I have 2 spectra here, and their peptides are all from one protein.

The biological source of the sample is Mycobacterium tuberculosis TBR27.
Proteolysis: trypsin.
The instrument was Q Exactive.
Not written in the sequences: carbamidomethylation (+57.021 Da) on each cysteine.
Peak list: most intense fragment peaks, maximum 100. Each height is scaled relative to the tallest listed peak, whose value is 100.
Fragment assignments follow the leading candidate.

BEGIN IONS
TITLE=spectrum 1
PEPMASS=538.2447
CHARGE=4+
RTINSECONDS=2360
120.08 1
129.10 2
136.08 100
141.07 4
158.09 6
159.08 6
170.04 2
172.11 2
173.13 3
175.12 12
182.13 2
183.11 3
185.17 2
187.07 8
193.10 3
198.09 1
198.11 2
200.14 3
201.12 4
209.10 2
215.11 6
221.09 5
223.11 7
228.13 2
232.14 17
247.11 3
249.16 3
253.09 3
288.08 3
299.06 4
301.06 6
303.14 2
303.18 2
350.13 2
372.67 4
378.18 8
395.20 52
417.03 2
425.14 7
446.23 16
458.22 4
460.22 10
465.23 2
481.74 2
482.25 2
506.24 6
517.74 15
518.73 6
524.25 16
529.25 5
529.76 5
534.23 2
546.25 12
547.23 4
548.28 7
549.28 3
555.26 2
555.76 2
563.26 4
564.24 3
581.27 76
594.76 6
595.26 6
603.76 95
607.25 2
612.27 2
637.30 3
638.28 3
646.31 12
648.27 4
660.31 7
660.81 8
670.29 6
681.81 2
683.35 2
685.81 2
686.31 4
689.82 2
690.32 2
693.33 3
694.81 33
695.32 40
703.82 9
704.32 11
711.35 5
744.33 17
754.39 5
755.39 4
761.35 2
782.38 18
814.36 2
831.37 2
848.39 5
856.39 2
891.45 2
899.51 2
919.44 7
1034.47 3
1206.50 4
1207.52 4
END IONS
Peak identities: y1 at 175.12 | y2 at 232.14 | y3 at 395.20 | y3++ at 198.11 | y4 at 524.25 | y5 at 581.27 | y6 at 744.33 | y6++ at 372.67 | y7 at 831.37 | b4 at 548.28 | b5 at 711.35 | b6 at 782.38 | b7 at 919.44 | b7++ at 460.22 | b8 at 1034.47 | b8++ at 517.74 | b9++ at 546.25 | b10 at 1206.50 | b10++ at 603.76 | b11++ at 660.31 | b12++ at 703.82 | y1-NH3 at 158.09 | y2-NH3 at 215.11 | y3-NH3 at 378.18 | y4-H2O at 506.24 | y5-H2O at 563.26 | y5-NH3 at 564.24 | b10-H2O++ at 594.76 | b10-NH3++ at 595.26 | b12-H2O++ at 694.81 | a2 at 249.16 | a5 at 683.35 | a6 at 754.39 | a7 at 891.45 | internal-GE-CO at 159.08 | internal-IS-CO at 173.13 | internal-IS-H2O at 183.11 | internal-GE at 187.07 | internal-YG-CO at 193.10 | internal-IS at 201.12 | internal-AH at 209.10 | internal-YG at 221.09 | internal-HD at 253.09 | internal-DGD at 288.08 | internal-DYA at 350.13 | internal-HDGD at 425.14 | Y immonium at 136.08 | b4 isotope at 549.28 | b11++ isotope at 660.81 | b12-H2O++ isotope at 695.32 | b12++ isotope at 704.32 | a6 isotope at 755.39 | b10 isotope at 1207.52
Proposed sequence: IYRDYAHDGDISYGEYGR
ID confidence: 0.99

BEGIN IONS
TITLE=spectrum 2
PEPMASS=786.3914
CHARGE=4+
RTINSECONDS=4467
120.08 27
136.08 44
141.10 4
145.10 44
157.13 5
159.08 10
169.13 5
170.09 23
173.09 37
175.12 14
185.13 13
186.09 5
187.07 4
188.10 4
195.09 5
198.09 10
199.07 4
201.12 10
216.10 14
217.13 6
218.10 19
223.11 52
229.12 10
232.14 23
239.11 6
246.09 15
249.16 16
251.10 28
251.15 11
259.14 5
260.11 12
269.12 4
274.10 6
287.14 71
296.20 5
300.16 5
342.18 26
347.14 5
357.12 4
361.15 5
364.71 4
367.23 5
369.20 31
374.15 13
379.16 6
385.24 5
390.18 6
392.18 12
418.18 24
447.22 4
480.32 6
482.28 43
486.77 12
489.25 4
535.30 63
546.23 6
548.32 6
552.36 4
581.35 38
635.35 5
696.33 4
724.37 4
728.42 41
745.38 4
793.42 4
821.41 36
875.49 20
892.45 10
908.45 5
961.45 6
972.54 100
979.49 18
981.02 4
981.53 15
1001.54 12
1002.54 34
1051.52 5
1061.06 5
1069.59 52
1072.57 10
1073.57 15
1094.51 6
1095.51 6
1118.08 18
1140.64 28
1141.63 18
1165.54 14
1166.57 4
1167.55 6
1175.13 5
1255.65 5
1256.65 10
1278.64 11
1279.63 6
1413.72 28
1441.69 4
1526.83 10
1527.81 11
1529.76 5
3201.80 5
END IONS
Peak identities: y1 at 175.12 | y2 at 232.14 | y3 at 369.20 | y4 at 482.28 | y5 at 581.35 | y6 at 728.42 | y6++ at 364.71 | y7 at 875.49 | y8 at 972.54 | y8++ at 486.77 | y9 at 1069.59 | y9++ at 535.30 | y11 at 1255.65 | y13 at 1413.72 | y18++ at 981.02 | y21+++ at 745.38 | b2 at 173.09 | b3 at 287.14 | b4 at 418.18 | b5 at 546.23 | b3-H2O at 269.12 | a2 at 145.10 | a3 at 259.14 | a4 at 390.18 | internal-AS at 159.08 | internal-AN at 186.09 | internal-DA at 187.07 | internal-QS-CO at 188.10 | internal-HG at 195.09 | internal-QS-H2O at 198.09 | internal-VT at 201.12 | internal-QS at 216.10 | internal-NM-CO at 218.10 | internal-SY-CO at 223.11 | internal-LD at 229.12 | internal-TH at 239.11 | internal-NM at 246.09 | internal-SY at 251.10 | internal-HI at 251.15 | internal-MQ at 260.11 | internal-DAS at 274.10 | internal-LDA at 300.16 | internal-PPF at 342.18 | internal-MQS at 347.14 | internal-QSY-H2O at 361.15 | internal-NMQ at 374.15 | internal-QSY at 379.16 | internal-YLD at 392.18 | internal-PPFF at 489.25 | internal-PVTHI at 548.32 | internal-PVTHIS at 635.35 | F immonium at 120.08 | Y immonium at 136.08
Proposed sequence: TANMQSYLDASPVTHISADAPPFFVLHGR
ID confidence: 0.99

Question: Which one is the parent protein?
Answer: Probable carboxylic ester hydrolase LipM (lipM, Q50681).

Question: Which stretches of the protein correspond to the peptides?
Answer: IYRDYAHDGDISYGEYGR (145-162), TANMQSYLDASPVTHISADAPPFFVLHGR (327-355).

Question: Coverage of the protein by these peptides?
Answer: Residues covered: 47; residues in the protein: 431; coverage: 11%.